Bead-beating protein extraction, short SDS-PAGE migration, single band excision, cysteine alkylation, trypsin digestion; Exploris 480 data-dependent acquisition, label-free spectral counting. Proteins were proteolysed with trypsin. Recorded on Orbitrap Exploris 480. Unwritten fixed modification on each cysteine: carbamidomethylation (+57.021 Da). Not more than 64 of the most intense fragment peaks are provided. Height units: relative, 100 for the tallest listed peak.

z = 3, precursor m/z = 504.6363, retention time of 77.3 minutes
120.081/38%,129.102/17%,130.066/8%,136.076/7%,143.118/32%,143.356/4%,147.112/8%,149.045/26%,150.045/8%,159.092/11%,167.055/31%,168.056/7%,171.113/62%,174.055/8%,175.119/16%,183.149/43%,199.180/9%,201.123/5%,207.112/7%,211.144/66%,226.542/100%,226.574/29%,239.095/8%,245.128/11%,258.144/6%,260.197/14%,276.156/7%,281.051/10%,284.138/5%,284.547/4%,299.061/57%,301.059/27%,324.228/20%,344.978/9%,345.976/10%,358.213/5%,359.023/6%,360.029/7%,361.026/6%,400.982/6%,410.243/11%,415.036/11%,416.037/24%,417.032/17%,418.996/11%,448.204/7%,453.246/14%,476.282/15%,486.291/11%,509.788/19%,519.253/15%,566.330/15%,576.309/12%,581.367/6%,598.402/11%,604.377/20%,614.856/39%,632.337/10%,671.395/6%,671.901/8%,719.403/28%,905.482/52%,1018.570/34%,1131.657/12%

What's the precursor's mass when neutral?
Mass (neutral) 1510.887 Da, computed as (m/z − 1.00728) × 3.

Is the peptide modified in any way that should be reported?
None to report.

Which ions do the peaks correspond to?
143.118 = a2, 159.092 = immonium W, 171.113 = b2, 175.119 = y1, 324.228 = internal LPL, 410.243 = y10+++, 453.246 = y7++, 476.282 = y4, 509.788 = y8++, 566.330 = y9++, 604.377 = y5, 614.856 = y10++, 671.395 = y11++, 671.901 = y11++ M+1, 719.403 = y6, 905.482 = y7, 1018.570 = y8, 1131.657 = y9

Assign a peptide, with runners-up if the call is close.
VALPLIWDKSTIR, confident, 99%